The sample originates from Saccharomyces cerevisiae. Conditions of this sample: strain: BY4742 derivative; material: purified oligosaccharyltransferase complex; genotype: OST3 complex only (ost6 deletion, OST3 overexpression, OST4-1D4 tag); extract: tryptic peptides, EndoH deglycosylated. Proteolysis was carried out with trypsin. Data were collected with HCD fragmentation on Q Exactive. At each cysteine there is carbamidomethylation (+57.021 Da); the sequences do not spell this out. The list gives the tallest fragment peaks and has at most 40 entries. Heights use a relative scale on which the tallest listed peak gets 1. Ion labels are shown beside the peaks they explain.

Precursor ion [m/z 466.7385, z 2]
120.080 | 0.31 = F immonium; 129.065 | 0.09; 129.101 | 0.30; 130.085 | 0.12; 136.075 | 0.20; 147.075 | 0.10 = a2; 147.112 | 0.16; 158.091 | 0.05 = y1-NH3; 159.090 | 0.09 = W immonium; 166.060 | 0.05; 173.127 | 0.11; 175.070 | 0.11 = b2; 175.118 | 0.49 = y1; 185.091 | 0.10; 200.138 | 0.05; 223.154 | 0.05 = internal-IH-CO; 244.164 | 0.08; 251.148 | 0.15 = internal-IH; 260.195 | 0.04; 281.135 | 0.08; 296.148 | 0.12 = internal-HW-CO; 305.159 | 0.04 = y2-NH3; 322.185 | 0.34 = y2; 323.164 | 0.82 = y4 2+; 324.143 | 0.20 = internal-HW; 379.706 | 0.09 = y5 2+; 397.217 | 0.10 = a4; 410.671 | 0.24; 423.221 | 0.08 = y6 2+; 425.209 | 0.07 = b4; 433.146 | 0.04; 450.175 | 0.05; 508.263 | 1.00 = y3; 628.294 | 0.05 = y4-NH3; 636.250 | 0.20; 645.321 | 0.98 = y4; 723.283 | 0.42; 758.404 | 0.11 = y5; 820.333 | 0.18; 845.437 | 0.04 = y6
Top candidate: SSIHWFR - 99%
Molecular formula: C44H61N13O10
Calculated mass: 931.4664 Da
Error: -4.3 ppm
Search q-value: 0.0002
Organism: Saccharomyces cerevisiae
Measured neutral mass: 931.462 Da
Order not fixed by the main ion series: none